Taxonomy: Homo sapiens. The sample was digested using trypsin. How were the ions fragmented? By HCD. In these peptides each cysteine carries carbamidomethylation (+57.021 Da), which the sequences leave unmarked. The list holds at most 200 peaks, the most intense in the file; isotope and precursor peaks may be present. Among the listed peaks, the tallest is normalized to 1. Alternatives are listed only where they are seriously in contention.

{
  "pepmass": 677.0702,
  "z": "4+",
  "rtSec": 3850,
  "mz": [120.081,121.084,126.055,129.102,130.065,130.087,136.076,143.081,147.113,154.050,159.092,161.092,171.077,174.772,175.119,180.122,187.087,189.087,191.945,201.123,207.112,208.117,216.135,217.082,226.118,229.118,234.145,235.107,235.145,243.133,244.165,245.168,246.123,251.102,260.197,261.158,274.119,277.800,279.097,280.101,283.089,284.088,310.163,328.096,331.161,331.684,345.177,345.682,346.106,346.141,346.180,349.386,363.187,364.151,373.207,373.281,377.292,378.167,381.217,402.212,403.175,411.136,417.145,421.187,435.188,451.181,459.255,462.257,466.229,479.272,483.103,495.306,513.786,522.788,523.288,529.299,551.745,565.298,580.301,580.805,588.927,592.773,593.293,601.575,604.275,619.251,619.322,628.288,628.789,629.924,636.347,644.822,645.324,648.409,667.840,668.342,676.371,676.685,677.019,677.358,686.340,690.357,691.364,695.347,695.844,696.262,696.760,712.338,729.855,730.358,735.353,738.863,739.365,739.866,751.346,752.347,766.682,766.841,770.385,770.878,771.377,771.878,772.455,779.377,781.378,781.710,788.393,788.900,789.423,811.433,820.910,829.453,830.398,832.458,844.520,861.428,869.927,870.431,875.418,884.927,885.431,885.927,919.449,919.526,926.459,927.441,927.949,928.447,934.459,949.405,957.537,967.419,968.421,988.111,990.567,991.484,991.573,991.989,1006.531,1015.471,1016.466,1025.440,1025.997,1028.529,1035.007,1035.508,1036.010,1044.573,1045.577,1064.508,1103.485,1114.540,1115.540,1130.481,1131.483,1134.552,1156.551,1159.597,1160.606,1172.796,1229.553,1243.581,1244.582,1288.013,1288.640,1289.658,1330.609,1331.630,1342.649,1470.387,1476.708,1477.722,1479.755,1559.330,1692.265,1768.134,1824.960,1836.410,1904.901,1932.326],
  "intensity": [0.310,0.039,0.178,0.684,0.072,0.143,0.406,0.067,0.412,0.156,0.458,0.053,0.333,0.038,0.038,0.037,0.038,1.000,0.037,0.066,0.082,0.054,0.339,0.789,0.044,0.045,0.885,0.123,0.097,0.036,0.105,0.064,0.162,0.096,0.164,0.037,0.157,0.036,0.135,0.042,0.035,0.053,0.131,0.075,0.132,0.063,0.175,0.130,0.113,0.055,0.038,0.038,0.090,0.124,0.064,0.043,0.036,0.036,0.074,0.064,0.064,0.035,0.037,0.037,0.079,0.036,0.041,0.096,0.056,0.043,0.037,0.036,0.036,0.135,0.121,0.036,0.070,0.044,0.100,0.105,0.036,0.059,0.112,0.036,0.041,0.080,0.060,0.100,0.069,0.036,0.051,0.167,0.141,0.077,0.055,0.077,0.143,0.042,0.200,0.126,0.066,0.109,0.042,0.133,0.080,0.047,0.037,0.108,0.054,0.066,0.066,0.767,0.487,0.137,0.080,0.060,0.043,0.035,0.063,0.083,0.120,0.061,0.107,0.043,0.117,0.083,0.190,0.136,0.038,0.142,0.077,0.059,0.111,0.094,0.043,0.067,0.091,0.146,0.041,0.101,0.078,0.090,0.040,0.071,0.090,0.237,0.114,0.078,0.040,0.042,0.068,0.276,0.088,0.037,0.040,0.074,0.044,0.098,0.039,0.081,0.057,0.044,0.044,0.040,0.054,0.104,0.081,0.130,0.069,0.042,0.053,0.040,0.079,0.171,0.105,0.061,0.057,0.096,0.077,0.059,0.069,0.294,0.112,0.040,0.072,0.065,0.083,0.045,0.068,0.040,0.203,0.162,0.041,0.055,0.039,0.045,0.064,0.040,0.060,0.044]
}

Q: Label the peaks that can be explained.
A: 147.113 y1, 234.145 y2, 363.187 y3, 462.257 y4, 957.537 y8, 479.272 y8²⁺, 1044.573 y9, 522.788 y9²⁺, 1159.597 y10, 580.301 y10²⁺, 1288.640 y11, 644.822 y11²⁺, 695.347 y12²⁺, 1476.708 y13, 738.863 y13²⁺, 788.393 y14²⁺, 869.927 y15²⁺, 927.441 y16²⁺, 991.484 y17²⁺, 1035.007 y18²⁺, 781.378 y20³⁺, 830.398 y21³⁺, 217.082 b2, 364.151 b3, 451.181 b4, 967.419 b8, 1130.481 b9, 1229.553 b10, 129.102 y1-H2O, 130.087 y1-NH3, 216.135 y2-H2O, 345.177 y3-H2O, 513.786 y9-H2O²⁺, 686.340 y12-H2O²⁺, 729.855 y13-H2O²⁺, 1025.997 y18-H2O²⁺, 346.141 b3-H2O, 619.251 b5-H2O, 949.405 b8-H2O, 189.087 a2, 201.123 int. EV-CO, 207.112 int. FS-CO, 229.118 int. EV, 235.107 int. FS, 243.133 int. LE, 246.123 int. SW-CO, 251.102 int. DY-CO, 274.119 int. SW, 279.097 int. DY, 331.161 int. SKD, 378.167 int. DYV, 402.212 int. WSK, 403.175 int. FSW-H2O, 421.187 int. FSW, 120.081 immonium F, 136.076 immonium Y, 159.092 immonium W, 121.084 immonium F M+1, 280.101 int. DY M+1, 523.288 y9²⁺ M+1, 580.805 y10²⁺ M+1, 645.324 y11²⁺ M+1, 695.844 y12²⁺ M+1, 730.358 y13-H2O²⁺ M+1, 739.365 y13²⁺ M+1, 739.866 y13²⁺ M+2, 781.710 y20³⁺ M+1, 788.900 y14²⁺ M+1, 870.431 y15²⁺ M+1, 927.949 y16²⁺ M+1, 928.447 y16²⁺ M+2, 968.421 b8 M+1, 991.989 y17²⁺ M+1, 1035.508 y18²⁺ M+1, 1036.010 y18²⁺ M+2, 1045.577 y9 M+1, 1131.483 b9 M+1, 1160.606 y10 M+1, 1477.722 y13 M+1

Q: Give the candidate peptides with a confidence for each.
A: SEFSWSKDYVSTEDSPRLEVESK [secure, 99%]

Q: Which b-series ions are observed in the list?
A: b2, b3, b4, b8, b9 and b10.

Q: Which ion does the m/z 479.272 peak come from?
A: The peak at m/z 479.272 is assigned to y8²⁺, which represents the last 8 residues (PRLEVESK), charge 2+.

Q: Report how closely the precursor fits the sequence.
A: A theoretical m/z of 677.0699 puts the error at +0.5 ppm.